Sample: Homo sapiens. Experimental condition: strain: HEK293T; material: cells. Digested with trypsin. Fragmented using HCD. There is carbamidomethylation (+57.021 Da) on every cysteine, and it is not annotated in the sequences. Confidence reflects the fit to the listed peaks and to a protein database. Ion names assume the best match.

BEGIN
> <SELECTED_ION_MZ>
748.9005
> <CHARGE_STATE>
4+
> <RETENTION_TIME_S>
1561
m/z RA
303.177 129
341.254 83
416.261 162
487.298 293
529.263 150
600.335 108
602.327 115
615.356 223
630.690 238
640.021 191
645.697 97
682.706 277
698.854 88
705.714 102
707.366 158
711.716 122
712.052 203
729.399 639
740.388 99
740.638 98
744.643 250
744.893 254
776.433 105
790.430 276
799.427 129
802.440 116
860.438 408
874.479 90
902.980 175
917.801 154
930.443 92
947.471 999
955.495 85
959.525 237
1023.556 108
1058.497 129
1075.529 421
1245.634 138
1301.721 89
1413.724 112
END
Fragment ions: 303.18 y2 +QR, 416.26 y3 +L, 487.30 y4 +A, 615.36 y5 +Q, 729.40 y6 +N, 860.44 y7 +M, 947.47 y8 +S, 1075.53 y9 +Q, 1245.63 y11 +GL, 1413.72 y13 +PA, 707.37 y13(2+), 917.80 y26(3+), 955.50 y27(3+) +L, 341.25 b3 +KLV, 600.34 b6 +GSD, 799.43 b8 +QA, 790.43 b15(2+), 874.48 b17(2+) +PA, 902.98 b18(2+) +G, 602.33 b18(3+), 959.53 b19(2+) +L, 640.02 b19(3+), 1023.56 b20(2+) +Q, 682.71 b20(3+), 711.72 b21(3+) +S, 930.44 y8-17, 1058.50 y9-17, 529.26 y9-18(2+), 698.85 y13-17(2+), 744.64 precursor-17(4+), 712.05 b21(3+) iso1, 744.89 precursor-17(4+) iso1
Peptide matches: {"KLVGSDQAPGRDKNIPAGLQSMNQALQR": "99%"}
Modified residues: none
Precursor error: +1.9 ppm
Cleavages seen: 16 of 27
Measured neutral mass: 2991.573 Da
Order not shown by the fragments: G4-D6, Q7-A8, P9-I15, P16-A17, Q27-R28